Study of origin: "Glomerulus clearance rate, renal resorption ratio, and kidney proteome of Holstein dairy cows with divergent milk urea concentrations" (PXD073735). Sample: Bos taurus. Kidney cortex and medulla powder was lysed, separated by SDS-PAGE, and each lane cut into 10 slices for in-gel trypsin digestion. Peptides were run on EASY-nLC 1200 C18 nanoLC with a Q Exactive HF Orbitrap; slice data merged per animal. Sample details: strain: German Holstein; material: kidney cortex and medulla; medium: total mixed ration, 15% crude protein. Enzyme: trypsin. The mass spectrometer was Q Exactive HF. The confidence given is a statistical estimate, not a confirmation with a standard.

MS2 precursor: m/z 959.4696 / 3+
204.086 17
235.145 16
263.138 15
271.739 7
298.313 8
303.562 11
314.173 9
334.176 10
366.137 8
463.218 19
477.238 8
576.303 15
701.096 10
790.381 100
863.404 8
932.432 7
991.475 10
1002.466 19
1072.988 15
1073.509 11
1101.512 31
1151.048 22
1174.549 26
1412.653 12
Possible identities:
1. VYAEIVGYGLSGDAGHITAPDPGGEGAFR - 90%
PTMs: none
Theoretical neutral mass: 2875.3777 Da
Error: +3.2 ppm
Backbone bonds with an ion: 10 of 28
Protein: 3-oxoacyl-[acyl-carrier-protein] synthase, mitochondrial (OXSM, Q0VCA7)
Organism: Bos taurus
Neutral mass: 2875.387 Da
Residues whose order the peaks leave open: V1-Y2, G7-Y8, G9-I17, P20-D21, P22-R29
Peak annotations: y8 790.381, y10 +PD 1002.466, y11 +A 1073.509, y12 +T 1174.549, y21^2+ 991.475, y23^2+ +GY 1101.512, y24^2+ +V 1151.048, b2 +VY 263.138, b3 +A 334.176, b4 +E 463.218, b5 +I 576.303, a2 235.145, int AEI 314.173, int YAEI 477.238